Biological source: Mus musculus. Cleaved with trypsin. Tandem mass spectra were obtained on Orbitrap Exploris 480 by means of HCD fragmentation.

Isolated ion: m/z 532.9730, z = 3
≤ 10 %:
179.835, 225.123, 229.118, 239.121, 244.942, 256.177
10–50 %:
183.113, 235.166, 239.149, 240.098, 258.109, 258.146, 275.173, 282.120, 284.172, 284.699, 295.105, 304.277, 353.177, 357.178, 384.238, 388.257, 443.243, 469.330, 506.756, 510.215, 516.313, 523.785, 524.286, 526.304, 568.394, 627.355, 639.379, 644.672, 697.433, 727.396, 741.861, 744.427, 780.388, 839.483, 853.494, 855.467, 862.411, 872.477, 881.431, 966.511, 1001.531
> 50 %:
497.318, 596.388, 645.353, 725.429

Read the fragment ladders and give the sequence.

The neutral mass is 1595.897 Da for the 3+ precursor at m/z 532.9730.

y-ion series, C-terminus onward, starting at 19.018 (water plus a proton):
y2 275.173: +256.155 = a mass that would fit K + Q
y3 388.257: +113.084 = L/I
y4 516.313: +128.056 = Q
y5 645.353: +129.040 = E
y6 744.427: +99.074 = V
y7 872.477: +128.050 = Q
y8 1001.531: +129.054 = E
Spacing between the final y ion and MH+: 595.37 = unidentified residues

From a start of one proton (1.007), the b ions read from the N-terminal end:
b2 256.177: +255.170 = a mass that would fit R + V
b3 384.238: +128.061 = Q
b4 497.318: +113.080 = L/I
b5 596.388: +99.070 = V
b6 725.429: +129.041 = E
b7 853.494: +128.065 = Q

Together the steps give {255.170}QLVEQVEQL{256.155}, with each open stretch written as its mass. Leu and Ile weigh the same, so both are written L.

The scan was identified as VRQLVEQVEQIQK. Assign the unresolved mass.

Gap 255.170 -> VR (255.170)
Gap 256.155 -> QK (256.154)
Its calculated mass is 1595.900 Da, and the precursor gives 1595.897.

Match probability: 99%
What each peak is: 229.118 internal VE; 239.149 b2-NH3+; 240.098 internal EQ-H2O; 256.177 b2+; 258.109 internal EQ; 258.146 y2-NH3+; 275.173 y2+; 357.178 internal VEQ; 384.238 b3+; 388.257 y3+; 497.318 b4+; 516.313 y4+; 568.394 a5+; 596.388 b5+; 627.355 y5-H2O+; 645.353 y5+; 697.433 a6+; 725.429 b6+; 727.396 y6-NH3+; 744.427 y6+; 853.494 b7+; 855.467 y7-NH3+; 872.477 y7+; 1001.531 y8+